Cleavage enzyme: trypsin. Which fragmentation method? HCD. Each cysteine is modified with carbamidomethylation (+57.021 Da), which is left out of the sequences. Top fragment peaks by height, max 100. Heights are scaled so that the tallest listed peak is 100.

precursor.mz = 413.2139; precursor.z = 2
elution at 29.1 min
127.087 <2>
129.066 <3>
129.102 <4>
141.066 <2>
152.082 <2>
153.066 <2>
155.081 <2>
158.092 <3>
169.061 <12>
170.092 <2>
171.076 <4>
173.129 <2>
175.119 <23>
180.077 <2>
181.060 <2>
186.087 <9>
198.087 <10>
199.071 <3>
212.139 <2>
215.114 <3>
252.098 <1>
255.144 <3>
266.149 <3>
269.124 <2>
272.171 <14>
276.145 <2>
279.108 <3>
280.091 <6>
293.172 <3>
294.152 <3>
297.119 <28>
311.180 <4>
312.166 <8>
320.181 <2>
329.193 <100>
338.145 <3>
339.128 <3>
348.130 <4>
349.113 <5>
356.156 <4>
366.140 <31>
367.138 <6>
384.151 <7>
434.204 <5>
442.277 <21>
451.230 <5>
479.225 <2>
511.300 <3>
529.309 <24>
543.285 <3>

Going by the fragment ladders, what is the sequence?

Precursor: m/z 413.2139; charge: 2+; neutral mass: 824.413 Da.

y-ion series, C-terminus onward, starting at 19.018 (water plus a proton):
y1 175.119: +156.101 = R
y2 272.171: +97.052 = P
y3 329.193: +57.022 = G
y4 442.277: +113.084 = L/I
y5 529.309: +87.032 = S
Going from the last y ion to the whole peptide (MH+): 296.11 = residues not identified by this step

b series (read from the N-terminus; start 1.007, a proton):
b? 169.061: +168.054 = residues not identified by this step
b? 297.119: +128.058 = Q
b? 384.151: +87.032 = S

Partial sequence: {168.054}QSLGPR. Mass does not tell L from I, so L stands for either.

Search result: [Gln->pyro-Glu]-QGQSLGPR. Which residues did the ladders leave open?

[Gln->pyro-Glu]-QG weighs 168.053, for the gap of 168.054.
Calculated mass 824.414 Da; observed 824.413 Da.

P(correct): 0.99
Fragment matches:
m/z 127.087: int. GP-CO
m/z 141.066: a2
m/z 155.081: int. GP
m/z 158.092: y1-NH3
m/z 169.061: b2
m/z 175.119: y1
m/z 186.087: int. GQ
m/z 255.144: y2-NH3
m/z 269.124: a3
m/z 272.171: y2
m/z 279.108: b3-H2O
m/z 280.091: b3-NH3
m/z 297.119: b3
m/z 311.180: y3-H2O
m/z 312.166: y3-NH3
m/z 320.181: y6-H2O 2+
m/z 329.193: y3
m/z 356.156: a4
m/z 366.140: b4-H2O
m/z 384.151: b4
m/z 442.277: y4
m/z 479.225: b5-H2O
m/z 511.300: y5-H2O
m/z 529.309: y5